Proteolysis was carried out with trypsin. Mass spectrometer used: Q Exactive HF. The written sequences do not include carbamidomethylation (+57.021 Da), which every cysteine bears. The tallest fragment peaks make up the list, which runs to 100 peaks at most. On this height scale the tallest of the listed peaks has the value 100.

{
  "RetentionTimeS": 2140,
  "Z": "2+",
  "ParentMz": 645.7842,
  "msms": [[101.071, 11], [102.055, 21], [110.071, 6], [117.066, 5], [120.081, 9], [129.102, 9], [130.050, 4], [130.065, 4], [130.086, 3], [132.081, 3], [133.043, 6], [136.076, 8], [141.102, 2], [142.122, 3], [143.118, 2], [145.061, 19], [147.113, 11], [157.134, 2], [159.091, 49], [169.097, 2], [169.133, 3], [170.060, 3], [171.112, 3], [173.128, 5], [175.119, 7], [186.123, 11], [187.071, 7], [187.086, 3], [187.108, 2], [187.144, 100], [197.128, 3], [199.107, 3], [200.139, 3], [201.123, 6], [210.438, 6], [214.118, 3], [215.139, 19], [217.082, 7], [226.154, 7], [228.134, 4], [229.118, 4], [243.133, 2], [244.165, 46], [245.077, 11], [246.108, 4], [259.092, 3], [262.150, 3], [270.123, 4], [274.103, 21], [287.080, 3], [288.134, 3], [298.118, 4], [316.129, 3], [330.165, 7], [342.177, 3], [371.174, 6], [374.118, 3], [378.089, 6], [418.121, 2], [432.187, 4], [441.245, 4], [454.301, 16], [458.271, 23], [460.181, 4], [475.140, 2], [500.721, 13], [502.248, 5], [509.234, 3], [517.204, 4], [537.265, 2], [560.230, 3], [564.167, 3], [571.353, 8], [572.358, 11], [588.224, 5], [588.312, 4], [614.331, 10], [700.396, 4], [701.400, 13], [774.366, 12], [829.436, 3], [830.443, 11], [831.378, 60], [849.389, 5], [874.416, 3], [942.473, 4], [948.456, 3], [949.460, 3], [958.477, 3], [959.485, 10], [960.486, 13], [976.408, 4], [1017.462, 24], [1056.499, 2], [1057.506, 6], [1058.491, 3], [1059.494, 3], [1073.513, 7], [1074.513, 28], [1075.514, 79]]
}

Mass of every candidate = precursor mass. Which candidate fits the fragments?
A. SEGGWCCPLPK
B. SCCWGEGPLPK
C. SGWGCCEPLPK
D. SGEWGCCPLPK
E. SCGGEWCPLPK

SGEWGCCPLPK, candidate D.

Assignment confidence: very high
Peak identities: y_7 831.378 | imm W 159.091 | y_2 244.165 | y_8 1017.462 | b_3 274.103 | imm E 102.055 | b_2 145.061 | y_4 454.301 | y_8-NH3^2+ 500.721 | y_6 774.366 | y_1 147.113 | y_5 614.331 | y_1-H2O 129.102 | y_2-H2O 226.154 | int CPL 371.174 | imm C(cam) 133.043 | int GCC 378.089 | a_2 117.066 | b_4 460.181 | a_4 432.187 | b_5 517.204 | a_3 246.108 | y_8^2+ 509.234 | y_1-NH3 130.086 | int WGCC 564.167 | int GCCP 475.140 | int CCP 418.121